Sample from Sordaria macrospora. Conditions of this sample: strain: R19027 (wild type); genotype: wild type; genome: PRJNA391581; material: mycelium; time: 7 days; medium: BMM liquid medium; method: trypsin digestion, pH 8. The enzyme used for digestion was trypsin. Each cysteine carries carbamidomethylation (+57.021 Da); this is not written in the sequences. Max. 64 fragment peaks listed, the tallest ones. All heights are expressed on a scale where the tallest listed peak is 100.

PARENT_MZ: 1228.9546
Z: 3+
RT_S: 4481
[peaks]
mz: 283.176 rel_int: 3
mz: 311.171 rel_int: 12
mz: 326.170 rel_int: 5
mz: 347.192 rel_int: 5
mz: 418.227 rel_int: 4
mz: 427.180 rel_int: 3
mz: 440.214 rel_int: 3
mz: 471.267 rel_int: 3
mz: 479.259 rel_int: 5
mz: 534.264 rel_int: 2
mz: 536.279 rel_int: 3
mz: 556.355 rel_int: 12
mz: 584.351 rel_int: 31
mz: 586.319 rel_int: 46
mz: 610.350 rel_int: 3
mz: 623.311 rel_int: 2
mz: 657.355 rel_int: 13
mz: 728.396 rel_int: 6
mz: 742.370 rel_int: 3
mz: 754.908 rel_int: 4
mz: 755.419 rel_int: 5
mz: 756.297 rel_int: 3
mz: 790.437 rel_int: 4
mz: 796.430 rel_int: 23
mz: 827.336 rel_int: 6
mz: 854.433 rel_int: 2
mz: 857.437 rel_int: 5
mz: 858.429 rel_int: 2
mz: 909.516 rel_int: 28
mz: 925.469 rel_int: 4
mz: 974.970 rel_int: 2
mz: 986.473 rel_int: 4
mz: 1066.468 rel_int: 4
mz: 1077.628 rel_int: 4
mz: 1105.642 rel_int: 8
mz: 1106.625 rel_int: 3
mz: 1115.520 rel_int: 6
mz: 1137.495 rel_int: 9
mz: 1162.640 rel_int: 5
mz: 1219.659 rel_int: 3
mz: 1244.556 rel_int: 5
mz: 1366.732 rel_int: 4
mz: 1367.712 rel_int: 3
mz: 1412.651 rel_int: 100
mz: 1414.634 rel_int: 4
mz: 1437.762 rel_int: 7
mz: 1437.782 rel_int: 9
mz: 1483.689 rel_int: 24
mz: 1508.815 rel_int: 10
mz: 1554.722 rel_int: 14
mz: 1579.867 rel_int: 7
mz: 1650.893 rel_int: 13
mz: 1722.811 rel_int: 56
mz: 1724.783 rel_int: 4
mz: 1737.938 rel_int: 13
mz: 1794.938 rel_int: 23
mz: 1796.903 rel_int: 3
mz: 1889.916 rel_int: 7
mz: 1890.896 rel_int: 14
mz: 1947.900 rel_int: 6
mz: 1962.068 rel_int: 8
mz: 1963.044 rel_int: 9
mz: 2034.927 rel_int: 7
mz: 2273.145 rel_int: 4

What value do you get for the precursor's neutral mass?
3683.842 Da; that is (m/z − 1.00728) times 3.

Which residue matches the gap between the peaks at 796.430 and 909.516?
gap=113.086; residue=leucine or isoleucine (L/I); residue mass=113.084

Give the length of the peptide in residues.
The peptide has 39 residues.

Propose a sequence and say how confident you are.
SRLNIPDLPVGGFAAAASGPAPAAAPAEEEEAAPAAAEK
ID confidence: high
Not ruled out: none

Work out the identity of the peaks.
{"347.192": "y3+", "418.227": "y4+", "586.319": "y6+", "657.355": "y7+", "728.396": "y8+", "857.437": "y9+", "986.473": "y10+", "1115.520": "y11+", "1244.556": "y12+", "1412.651": "y14+", "1483.689": "y15+", "1554.722": "y16+", "1722.811": "y18+", "1890.896": "y20+", "1947.900": "y21+", "2034.927": "y22+", "471.267": "b4+", "584.351": "b5+", "796.430": "b7+", "909.516": "b8+", "1105.642": "b10+", "1162.640": "b11+", "1219.659": "b12+", "610.350": "b12++", "1366.732": "b13+", "1437.782": "b14+", "1508.815": "b15+", "754.908": "b15++", "1579.867": "b16+", "790.437": "b16++", "1650.893": "b17+", "1737.938": "b18+", "1794.938": "b19+", "1963.044": "b21+", "556.355": "a5+", "311.171": "internal PVGG", "326.170": "internal IPD", "427.180": "internal PAEE", "440.214": "internal NIPD", "479.259": "internal PAPAAA"}

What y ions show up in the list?
y3, y4, y6, y7, y8, y9, y10, y11, y12, y14, y15, y16, y18, y20, y21 and y22.